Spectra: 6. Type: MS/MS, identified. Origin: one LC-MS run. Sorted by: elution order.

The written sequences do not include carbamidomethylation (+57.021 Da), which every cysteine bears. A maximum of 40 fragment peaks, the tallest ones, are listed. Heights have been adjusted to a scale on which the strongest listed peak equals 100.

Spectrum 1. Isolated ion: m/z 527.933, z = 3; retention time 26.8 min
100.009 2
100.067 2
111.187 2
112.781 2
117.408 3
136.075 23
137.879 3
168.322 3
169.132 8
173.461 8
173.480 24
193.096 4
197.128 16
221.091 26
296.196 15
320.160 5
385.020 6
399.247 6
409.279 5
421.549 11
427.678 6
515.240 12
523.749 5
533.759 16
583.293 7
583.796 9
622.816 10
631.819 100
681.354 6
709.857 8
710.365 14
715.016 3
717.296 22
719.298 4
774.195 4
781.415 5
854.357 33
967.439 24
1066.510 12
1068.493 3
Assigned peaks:
- 515.240: y4
- 717.296: y6 +SD
- 854.357: y7 +H
- 427.678: y7++
- 967.439: y8 +L
- 1066.510: y9 +V
- 533.759: y9++
- 583.293: y10++ +V
- 631.819: y11++ +P
- 421.549: y11+++
- 681.354: y12++ +V
- 709.857: y13++ +G
- 221.091: b2 +YG
- 320.160: b3 +V
- 622.816: y11-H2O++
- 193.096: a2
- 169.132: internal VP-CO
- 197.128: internal VP
- 296.196: internal VPV
- 409.279: internal PVVL
- 136.075: Y immonium
- 583.796: y10++ M+1
- 710.365: y13++ M+1
First choice: YGVPVVLHSDHCAK
Estimated probability: 99%
Next best: -
Share of listed intensity explained: 82%; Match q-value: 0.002

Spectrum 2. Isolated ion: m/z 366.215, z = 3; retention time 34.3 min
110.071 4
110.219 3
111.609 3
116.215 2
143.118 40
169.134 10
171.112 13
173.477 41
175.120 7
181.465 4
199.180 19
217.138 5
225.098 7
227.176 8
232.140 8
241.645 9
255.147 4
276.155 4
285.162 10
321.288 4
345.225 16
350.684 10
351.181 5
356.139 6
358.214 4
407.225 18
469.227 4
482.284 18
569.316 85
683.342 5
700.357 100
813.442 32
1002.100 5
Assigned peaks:
- 175.120: y1 +R
- 232.140: y2 +G
- 345.225: y3 +L
- 482.284: y4 +H
- 241.645: y4++
- 569.316: y5 +S
- 285.162: y5++
- 700.357: y6 +M
- 350.684: y6++
- 813.442: y7 +L
- 407.225: y7++
- 171.112: b2 +AV
- 276.155: y5-H2O++
- 143.118: a2
- 199.180: internal IL-CO
- 225.098: internal SH
- 227.176: internal IL
- 356.139: internal MSH
- 358.214: internal ILM
- 469.227: internal LMSH
- 110.071: H immonium
First choice: AVILMSHLGR
Estimated probability: 99%
Next best: -
Share of listed intensity explained: 82%; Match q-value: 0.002

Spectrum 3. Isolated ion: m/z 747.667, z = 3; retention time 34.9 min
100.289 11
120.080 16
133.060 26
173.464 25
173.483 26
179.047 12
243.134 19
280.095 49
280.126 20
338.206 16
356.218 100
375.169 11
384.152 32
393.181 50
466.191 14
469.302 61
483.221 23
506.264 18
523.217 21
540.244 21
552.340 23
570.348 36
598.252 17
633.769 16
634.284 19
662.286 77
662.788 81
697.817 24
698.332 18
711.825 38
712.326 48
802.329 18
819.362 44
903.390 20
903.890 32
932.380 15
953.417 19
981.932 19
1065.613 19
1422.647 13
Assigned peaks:
- 133.060: y1 +N
- 280.126: y2 +F
- 819.362: y8
- 598.252: b10++
- 633.769: b11++ +A
- 662.286: b12++ +G
- 1422.647: b13 +V
- 711.825: b13++
- 903.390: b17++
- 802.329: y8-NH3
- 384.152: internal PGDN
- 483.221: internal PGDNV
- 540.244: internal PGDNVG
- 120.080: F immonium
- 662.788: b12++ M+1
- 712.326: b13++ M+1
- 903.890: b17++ M+1
First choice: SVEM[+15.9949]HHESLEAGVPGDNVGFN
Estimated probability: 90%
Next best: -
Share of listed intensity explained: 46%; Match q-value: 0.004

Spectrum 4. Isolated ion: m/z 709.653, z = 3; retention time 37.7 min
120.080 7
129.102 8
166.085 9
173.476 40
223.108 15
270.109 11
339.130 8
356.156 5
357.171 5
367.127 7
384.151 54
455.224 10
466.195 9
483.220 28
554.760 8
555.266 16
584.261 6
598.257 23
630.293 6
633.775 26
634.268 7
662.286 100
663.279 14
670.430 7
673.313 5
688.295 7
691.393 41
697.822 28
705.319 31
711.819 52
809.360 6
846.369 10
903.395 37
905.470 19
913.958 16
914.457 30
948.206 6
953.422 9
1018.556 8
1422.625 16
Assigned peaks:
- 166.085: y1 +F
- 223.108: y2 +G
- 705.319: y7
- 598.257: b10++
- 633.775: b11++ +A
- 662.286: b12++ +G
- 1422.625: b13 +V
- 711.819: b13++
- 846.369: b16++ +PGD
- 903.395: b17++ +N
- 688.295: y7-NH3
- 270.109: internal PGD
- 384.151: internal PGDN
- 483.220: internal PGDNV
- 120.080: F immonium
First choice: SVEM[+15.9949]HHESLEAGVPGDNVGF
Estimated probability: 90%
Next best: -
Share of listed intensity explained: 57%; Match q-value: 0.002

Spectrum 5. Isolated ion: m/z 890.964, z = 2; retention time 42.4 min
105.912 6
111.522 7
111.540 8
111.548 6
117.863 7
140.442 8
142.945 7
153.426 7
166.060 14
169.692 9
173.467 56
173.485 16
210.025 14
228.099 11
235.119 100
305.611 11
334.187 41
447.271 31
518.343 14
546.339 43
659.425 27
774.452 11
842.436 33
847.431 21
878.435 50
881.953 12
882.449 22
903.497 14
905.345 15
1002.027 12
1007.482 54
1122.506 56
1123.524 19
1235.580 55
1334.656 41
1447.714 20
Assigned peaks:
- 878.435: y7
- 1007.482: y8 +E
- 1122.506: y9 +D
- 1235.580: y10 +L
- 1334.656: y11 +V
- 842.436: y14++ +HVI
- 235.119: b2 +PH
- 334.187: b3 +V
- 447.271: b4 +I
- 546.339: b5 +V
- 659.425: b6 +L
- 774.452: b7 +D
- 903.497: b8 +E
- 518.343: a5
- 881.953: precursor-H2O++
- 882.449: precursor-NH3++
First choice: PHVIVLDEPTNYLDR
Estimated probability: 99%
Next best: -
Share of listed intensity explained: 69%; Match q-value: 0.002

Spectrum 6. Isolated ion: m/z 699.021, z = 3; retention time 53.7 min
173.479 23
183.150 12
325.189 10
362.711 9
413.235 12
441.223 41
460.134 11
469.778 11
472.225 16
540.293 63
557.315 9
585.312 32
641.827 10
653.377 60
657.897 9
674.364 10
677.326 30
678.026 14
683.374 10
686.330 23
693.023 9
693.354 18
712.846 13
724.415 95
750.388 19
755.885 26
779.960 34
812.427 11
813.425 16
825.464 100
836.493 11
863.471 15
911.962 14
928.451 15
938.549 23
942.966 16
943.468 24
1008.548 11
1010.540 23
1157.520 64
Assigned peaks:
- 441.223: y3 +HER
- 540.293: y4 +V
- 653.377: y5 +L
- 724.415: y6 +A
- 362.711: y6++
- 825.464: y7 +T
- 413.235: y7++
- 938.549: y8 +L
- 469.778: y8++
- 641.827: y12++
- 755.885: y14++ +LD
- 812.427: y15++ +I
- 942.966: y17++ +NM[+15.9949]
- 325.189: b3 +PLN
- 472.225: b4 +M[+15.9949]
- 585.312: b5 +I
- 813.425: b7 +LD
- 928.451: b8 +D
- 1157.520: b11 +GGD
- 183.150: a2
- 557.315: a5
- 693.023: precursor-H2O+++
- 693.354: precursor-NH3+++
- 943.468: y17++ M+1
First choice: PLNM[+15.9949]ILDDGGDLTALVHER
Estimated probability: 99%
Next best: -
Share of listed intensity explained: 72%; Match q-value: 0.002

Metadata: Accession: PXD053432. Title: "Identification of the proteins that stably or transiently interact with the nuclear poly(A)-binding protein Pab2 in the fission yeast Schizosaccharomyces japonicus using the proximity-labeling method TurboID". The sample was obtained from Schizosaccharomyces japonicus. Recorded for this sample: material: vegetative cells; genotype: Pab2-TurboID fusion; treatment: bait: Pab2-TurboID proximity labeling; extract: streptavidin enrichment of biotinylated proteins. The protease here was trypsin. The instrument was Orbitrap Fusion, and the fragmentation method was HCD.